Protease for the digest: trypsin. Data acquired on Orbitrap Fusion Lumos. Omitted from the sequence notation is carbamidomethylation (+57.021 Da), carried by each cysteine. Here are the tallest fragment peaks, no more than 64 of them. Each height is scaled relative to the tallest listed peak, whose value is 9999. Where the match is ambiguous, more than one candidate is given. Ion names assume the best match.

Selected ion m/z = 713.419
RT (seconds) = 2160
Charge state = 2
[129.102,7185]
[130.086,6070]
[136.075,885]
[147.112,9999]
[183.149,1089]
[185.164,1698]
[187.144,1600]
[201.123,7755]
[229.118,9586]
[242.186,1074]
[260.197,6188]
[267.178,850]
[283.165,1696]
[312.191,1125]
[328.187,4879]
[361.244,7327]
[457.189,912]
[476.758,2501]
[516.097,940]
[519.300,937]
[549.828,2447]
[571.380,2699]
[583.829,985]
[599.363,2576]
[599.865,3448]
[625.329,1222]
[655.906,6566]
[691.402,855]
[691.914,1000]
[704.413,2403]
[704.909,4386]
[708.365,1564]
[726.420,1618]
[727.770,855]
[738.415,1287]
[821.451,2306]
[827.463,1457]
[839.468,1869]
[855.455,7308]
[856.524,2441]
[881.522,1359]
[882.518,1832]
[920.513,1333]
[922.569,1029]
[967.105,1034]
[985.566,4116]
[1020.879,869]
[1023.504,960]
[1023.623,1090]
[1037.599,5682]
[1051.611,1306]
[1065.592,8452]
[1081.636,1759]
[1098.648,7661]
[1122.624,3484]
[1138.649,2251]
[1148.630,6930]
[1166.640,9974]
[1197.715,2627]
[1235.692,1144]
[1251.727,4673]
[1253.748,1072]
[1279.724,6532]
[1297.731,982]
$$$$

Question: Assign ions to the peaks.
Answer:
147.11 → y1 +K
260.20 → y2 +L
361.24 → y3 +T
571.38 → y5 +PI
856.52 → y7 +RE
985.57 → y8 +E
1098.65 → y9 +L
549.83 → y9++
1197.72 → y10 +V
599.36 → y10++
655.91 → y11++ +L
229.12 → b2 +N[Deamidated]L
328.19 → b3 +V
726.42 → b6 +LER
855.46 → b7 +E
476.76 → b8++ +P
1065.59 → b9 +I
1166.64 → b10 +T
583.83 → b10++
1279.72 → b11 +L
129.10 → y1-H2O
130.09 → y1-NH3
242.19 → y2-H2O
1148.63 → b10-H2O
201.12 → a2
827.46 → a7
1037.60 → a9
1138.65 → a10
1251.73 → a11
704.41 → precursor-H2O++
704.91 → precursor-NH3++
312.19 → internal PIT
599.87 → y10++ isotope

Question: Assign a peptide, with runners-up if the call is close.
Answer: N[Deamidated]LVLEREPITLK (confidence 99%)